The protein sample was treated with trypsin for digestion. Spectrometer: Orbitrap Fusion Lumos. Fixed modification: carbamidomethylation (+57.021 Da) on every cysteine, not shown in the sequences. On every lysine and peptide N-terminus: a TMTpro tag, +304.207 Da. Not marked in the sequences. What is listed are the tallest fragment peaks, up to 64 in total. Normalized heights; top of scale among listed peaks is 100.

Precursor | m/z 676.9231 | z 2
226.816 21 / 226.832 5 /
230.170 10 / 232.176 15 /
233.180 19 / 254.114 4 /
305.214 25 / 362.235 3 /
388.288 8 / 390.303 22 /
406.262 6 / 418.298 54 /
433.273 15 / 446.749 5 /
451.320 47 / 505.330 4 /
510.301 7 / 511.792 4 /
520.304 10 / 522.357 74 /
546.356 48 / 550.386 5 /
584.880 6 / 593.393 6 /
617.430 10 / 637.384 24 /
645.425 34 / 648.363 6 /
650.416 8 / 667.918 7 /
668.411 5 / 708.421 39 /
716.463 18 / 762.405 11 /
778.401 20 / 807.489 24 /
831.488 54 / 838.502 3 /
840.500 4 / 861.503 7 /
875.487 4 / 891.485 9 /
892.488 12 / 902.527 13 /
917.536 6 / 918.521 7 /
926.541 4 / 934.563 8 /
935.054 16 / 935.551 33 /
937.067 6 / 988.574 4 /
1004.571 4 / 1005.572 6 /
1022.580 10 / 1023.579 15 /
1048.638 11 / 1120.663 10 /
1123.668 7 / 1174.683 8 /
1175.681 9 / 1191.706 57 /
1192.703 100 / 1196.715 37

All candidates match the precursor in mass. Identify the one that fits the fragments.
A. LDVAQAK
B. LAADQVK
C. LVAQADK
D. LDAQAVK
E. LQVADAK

Option E, LQVADAK.

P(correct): 99%
Fragment ions:
305.21	tag ion
390.30	a1
418.30	b1
451.32	y1
505.33	y2-NH3
522.36	y2
546.36	b2
617.43	a3
637.38	y3
645.43	b3
667.92	precursor-H2O^2+
668.41	precursor-NH3^2+
708.42	y4
716.46	b4
807.49	y5
831.49	b5
902.53	b6
917.54	y6-H2O
918.52	y6-NH3
935.55	y6